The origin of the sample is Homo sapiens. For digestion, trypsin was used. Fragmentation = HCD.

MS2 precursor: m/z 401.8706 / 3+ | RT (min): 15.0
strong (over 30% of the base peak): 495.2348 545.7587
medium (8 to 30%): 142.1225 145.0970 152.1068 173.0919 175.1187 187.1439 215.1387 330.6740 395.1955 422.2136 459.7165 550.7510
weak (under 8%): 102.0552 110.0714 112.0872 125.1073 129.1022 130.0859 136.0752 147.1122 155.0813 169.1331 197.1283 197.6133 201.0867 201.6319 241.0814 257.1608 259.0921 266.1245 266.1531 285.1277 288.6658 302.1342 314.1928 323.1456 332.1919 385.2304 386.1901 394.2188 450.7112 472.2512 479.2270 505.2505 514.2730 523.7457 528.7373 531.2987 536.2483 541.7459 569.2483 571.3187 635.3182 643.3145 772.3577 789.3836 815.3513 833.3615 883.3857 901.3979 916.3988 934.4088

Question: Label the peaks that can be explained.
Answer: 175.1187 [y1 +R], 201.6319 [y3²⁺ +AR], 531.2987 [y4 +E], 266.1531 [y4²⁺], 330.6740 [y5²⁺ +E], 789.3836 [y6 +E], 395.1955 [y6²⁺], 459.7165 [y7²⁺ +E], 495.2348 [y8²⁺ +A], 545.7587 [y9²⁺ +T], 215.1387 [b2 +LT], 314.1928 [y2-NH3], 385.2304 [y3-NH3], 514.2730 [y4-NH3], 643.3145 [y5-NH3], 772.3577 [y6-NH3], 386.1901 [y6-H2O²⁺], 901.3979 [y7-NH3], 450.7112 [y7-H2O²⁺], 197.1283 [b2-H2O], 187.1439 [a2], 145.0970 [TA-CO internal], 155.0813 [TA-H2O internal], 173.0919 [TA internal], 201.0867 [AE internal], 241.0814 [EE-H2O internal], 259.0921 [EE internal], 302.1342 [TAE internal], 102.0552 [Imm-E], 112.0872 [Imm-R-NH3]

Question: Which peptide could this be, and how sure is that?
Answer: LTAEEEEARR (0.99)

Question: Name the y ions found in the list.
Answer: y1, y3, y4, y5, y6, y7, y8 and y9.

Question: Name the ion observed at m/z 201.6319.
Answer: The ion observed at m/z 201.6319 is y3²⁺. It represents the last 3 residues (ARR), charge 2+.

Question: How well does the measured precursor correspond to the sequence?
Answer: Calculated m/z: 401.8703; error: +0.7 ppm.